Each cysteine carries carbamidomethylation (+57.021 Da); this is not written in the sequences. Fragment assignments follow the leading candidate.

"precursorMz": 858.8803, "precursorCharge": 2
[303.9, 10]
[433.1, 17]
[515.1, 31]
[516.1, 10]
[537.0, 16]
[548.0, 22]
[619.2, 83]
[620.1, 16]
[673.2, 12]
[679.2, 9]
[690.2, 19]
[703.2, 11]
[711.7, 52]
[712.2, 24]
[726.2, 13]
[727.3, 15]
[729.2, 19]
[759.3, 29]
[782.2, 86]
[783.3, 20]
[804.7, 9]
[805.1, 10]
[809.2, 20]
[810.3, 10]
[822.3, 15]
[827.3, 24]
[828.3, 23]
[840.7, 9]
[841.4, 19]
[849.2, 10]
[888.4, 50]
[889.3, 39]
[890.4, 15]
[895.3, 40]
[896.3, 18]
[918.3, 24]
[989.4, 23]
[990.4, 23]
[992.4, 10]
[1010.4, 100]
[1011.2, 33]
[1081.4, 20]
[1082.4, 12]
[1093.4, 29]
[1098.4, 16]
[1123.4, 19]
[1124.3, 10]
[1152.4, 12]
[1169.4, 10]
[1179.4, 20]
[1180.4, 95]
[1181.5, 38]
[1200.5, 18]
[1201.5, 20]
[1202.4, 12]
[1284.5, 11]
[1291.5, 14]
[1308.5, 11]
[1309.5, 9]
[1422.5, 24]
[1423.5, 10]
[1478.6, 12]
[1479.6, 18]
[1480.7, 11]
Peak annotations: 303.9: y2+ | 433.1: y3+ | 537.0: b4+ | 548.0: y4+ | 619.2: y5+ | 620.1: y5+ M+1 | 679.2: a6+ | 690.2: b6-NH3+ | 711.7: y12++ | 782.2: y6+ | 783.3: y6+ M+1 | 805.1: b7-NH3+ | 822.3: b7+ | 895.3: y7+ | 896.3: y7+ M+1 | 918.3: b8-NH3+ | 992.4: y8-H2O+ | 1010.4: y8+ | 1011.2: y8+ M+1 | 1081.4: b9-NH3+ | 1082.4: b9-NH3+ M+1 | 1098.4: b9+ | 1123.4: y9+ | 1124.3: y9+ M+1 | 1152.4: b10-NH3+ | 1169.4: b10+ | 1180.4: y10+ | 1181.5: y10+ M+1 | 1284.5: b11+ | 1291.5: y11-NH3+ | 1308.5: y11+ | 1309.5: y11+ M+1 | 1422.5: y12+ | 1423.5: y12+ M+1
Best hit: YMNQGLDLYADEER 0.99
Elemental formula: C73H109N19O27S
Calculated monoisotopic mass: 1715.7461 Da
Precursor mass error: -0.0 ppm
Intensity explained: 61%
Cleavages seen: 11 of 13
Measured neutral mass: 1715.746 Da

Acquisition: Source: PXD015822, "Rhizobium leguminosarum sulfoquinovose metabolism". Taxon: Rhizobium cf. leguminosarum. Experimental condition: material: whole cell lysate; treatment: sulfoquinovose. Digest: trypsin. Fragmentation was carried out by CID, with LTQ Orbitrap Elite as the instrument. Expect fragment mass errors of up to 0.5 m/z.